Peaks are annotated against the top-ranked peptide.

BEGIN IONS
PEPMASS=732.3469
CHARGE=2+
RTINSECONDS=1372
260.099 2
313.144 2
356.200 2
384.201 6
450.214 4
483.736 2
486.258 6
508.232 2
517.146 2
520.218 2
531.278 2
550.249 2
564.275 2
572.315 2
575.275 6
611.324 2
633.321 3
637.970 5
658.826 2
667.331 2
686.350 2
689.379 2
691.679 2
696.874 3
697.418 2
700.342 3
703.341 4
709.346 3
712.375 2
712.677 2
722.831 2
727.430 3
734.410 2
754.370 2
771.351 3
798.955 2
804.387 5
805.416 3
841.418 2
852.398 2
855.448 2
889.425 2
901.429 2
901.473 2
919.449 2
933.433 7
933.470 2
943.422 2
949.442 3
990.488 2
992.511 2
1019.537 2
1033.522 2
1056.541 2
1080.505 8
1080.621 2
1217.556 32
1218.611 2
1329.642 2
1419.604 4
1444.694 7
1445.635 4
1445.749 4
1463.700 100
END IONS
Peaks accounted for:
* 575.275 = y5
* 703.341 = y6 +Q
* 804.387 = y7 +T
* 933.433 = y8 +E
* 1080.505 = y9 +F
* 1217.556 = y10 +H
* 658.826 = y11(2+) +V
* 384.201 = b3 +FVH
* 531.278 = b4 +F
* 889.425 = b7 +ETQ
* 1463.700 = p
Sequence: FVHFETQEAAER, probability 0.99
Modifications: none; Mass error: -3.3 ppm; Share of listed intensity explained: 58%; Bond coverage: 7 of 11; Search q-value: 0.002; Source protein: Polyadenylate-binding protein 1 (Pabpc1, P29341); Protein positions: 142-153; Termini: one end was not made by the enzyme; Order not shown by the fragments: E8-R12

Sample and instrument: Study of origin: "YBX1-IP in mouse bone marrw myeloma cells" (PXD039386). Sample source (organism): Mus musculus. Recorded for this sample: material: bone marrow myeloma cells; treatment: immunoprecipitation with anti-YBX1 antibody; extract: YBX1 immunoprecipitate, in-gel trypsin digest. Proteolytic enzyme: trypsin. The mass spectrometer used was Q Exactive HF, with CID as the fragmentation method.